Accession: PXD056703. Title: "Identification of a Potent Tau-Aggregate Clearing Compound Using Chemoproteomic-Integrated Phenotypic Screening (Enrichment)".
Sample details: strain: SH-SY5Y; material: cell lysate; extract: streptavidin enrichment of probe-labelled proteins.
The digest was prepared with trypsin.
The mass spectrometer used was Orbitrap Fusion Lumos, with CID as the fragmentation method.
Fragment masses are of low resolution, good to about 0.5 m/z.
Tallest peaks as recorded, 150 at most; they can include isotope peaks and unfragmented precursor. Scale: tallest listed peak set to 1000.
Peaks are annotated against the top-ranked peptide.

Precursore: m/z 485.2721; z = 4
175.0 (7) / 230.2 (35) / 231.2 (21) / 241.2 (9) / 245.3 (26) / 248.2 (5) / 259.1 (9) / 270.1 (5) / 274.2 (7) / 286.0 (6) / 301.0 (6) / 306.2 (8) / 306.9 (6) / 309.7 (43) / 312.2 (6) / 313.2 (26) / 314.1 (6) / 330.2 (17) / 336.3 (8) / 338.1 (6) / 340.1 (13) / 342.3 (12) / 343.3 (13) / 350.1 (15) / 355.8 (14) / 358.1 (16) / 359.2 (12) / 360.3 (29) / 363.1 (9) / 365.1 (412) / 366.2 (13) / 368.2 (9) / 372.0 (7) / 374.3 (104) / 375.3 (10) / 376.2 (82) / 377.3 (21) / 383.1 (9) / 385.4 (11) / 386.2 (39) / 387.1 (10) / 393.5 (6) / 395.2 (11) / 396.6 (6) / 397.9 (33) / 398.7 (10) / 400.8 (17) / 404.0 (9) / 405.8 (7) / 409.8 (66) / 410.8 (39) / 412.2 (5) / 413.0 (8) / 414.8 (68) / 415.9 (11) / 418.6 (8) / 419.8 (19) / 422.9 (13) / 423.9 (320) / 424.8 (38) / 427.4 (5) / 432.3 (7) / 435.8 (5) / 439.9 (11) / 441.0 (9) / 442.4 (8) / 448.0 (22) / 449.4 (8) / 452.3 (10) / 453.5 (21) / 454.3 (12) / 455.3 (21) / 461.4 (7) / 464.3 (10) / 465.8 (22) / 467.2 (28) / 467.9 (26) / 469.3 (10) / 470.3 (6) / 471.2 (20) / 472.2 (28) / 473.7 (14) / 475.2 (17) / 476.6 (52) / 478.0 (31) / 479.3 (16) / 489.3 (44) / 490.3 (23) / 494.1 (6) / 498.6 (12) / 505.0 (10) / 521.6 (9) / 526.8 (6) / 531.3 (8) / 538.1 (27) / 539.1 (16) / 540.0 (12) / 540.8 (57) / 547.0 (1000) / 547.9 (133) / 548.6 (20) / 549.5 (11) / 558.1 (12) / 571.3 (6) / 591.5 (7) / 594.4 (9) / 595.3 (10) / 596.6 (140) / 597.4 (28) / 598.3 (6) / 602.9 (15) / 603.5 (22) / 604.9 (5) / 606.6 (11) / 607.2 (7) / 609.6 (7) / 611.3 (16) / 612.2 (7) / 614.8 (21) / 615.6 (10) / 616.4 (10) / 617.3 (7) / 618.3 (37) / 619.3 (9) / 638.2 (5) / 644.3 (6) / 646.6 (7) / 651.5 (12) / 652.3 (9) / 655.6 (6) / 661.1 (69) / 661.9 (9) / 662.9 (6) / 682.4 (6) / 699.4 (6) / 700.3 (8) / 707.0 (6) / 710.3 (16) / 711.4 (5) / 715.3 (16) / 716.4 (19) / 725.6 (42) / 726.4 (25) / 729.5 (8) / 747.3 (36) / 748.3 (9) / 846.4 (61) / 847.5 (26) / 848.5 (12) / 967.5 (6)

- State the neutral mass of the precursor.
  Mass (neutral) 1937.059 Da, computed as (m/z − 1.00728) × 4.

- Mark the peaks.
  547.0 (y10 2+), 365.1 (y10 3+), 596.6 (y11 2+), 725.6 (y13 2+), 489.3 (b2), 618.3 (b3), 309.7 (b3 2+), 747.3 (b4), 374.3 (b4 2+), 846.4 (b5), 423.9 (b5 2+), 614.8 (b9 2+), 471.2 (b2-H2O), 619.3 (b3 13C), 748.3 (b4 13C), 847.5 (b5 13C)

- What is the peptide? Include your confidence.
  MK[+229.1629]EEVPTALVEAHVR
How sure: confident

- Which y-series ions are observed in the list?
  y10, y11 and y13.

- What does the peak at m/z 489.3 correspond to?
  At m/z 489.3 the ion is b2, which denotes the first 2 residues (MK), charge 1+.